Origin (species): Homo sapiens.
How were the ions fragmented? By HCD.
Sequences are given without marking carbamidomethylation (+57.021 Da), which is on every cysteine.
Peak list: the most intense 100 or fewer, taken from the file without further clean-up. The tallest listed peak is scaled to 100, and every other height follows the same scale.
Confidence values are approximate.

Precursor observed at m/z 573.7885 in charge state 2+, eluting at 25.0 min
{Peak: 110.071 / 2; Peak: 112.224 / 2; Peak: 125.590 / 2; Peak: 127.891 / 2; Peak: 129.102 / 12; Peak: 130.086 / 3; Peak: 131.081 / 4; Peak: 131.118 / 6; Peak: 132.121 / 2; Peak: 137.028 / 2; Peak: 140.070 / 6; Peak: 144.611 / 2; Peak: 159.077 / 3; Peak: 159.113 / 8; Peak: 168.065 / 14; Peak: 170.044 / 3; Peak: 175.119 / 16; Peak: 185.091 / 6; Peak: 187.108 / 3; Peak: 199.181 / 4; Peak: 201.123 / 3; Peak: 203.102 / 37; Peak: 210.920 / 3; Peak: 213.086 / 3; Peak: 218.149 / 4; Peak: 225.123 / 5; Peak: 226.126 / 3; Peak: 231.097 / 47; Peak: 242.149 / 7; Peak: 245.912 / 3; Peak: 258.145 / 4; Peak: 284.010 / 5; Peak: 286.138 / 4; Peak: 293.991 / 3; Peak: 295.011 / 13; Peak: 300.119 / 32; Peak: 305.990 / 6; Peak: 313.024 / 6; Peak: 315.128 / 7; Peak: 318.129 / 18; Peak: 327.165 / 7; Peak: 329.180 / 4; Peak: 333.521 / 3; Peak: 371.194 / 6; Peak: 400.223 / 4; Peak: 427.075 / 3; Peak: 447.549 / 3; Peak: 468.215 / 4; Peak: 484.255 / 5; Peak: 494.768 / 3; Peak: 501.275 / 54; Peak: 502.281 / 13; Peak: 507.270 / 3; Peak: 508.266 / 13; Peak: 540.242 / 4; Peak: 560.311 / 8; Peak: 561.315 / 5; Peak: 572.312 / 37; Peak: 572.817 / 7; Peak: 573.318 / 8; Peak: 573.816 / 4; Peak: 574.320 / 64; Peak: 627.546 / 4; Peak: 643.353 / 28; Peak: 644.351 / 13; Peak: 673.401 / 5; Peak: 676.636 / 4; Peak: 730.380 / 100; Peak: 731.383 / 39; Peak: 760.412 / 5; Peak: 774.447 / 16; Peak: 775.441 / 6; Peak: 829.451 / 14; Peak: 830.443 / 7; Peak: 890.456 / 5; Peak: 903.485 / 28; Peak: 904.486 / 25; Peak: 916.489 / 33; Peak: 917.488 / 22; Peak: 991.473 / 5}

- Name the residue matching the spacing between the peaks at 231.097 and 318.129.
  Peak-to-peak difference 87.032; matches serine (S), residue mass 87.032.

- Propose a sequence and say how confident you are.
  TESVSAAPSAAR
Conf.: 0.99

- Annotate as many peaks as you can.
  131.081 = internal SA-28; 159.077 = internal SA; 159.113 = internal SV-28; 175.119 = y1; 185.091 = internal PS; 187.108 = internal SV; 203.102 = a2; 213.086 = b2-18; 231.097 = b2; 258.145 = internal VSA; 300.119 = b3-18; 318.129 = b3; 327.165 = internal SAAP; 329.180 = internal VSAA; 484.255 = y5-17; 501.275 = y5; 502.281 = y5 13C; 643.353 = y7; 644.351 = y7 13C; 730.380 = y8; 731.383 = y8 13C; 829.451 = y9; 916.489 = y10; 917.488 = y10 13C

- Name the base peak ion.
  The signal at m/z 730.380 corresponds to y8, namely the last 8 residues (SAAPSAAR), charge 1+.

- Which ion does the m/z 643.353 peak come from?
  The peak at m/z 643.353 comes from y7, that is, the last 7 residues (AAPSAAR), charge 1+.

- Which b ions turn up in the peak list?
  b2 and b3.

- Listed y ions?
  y1, y5, y7, y8, y9 and y10.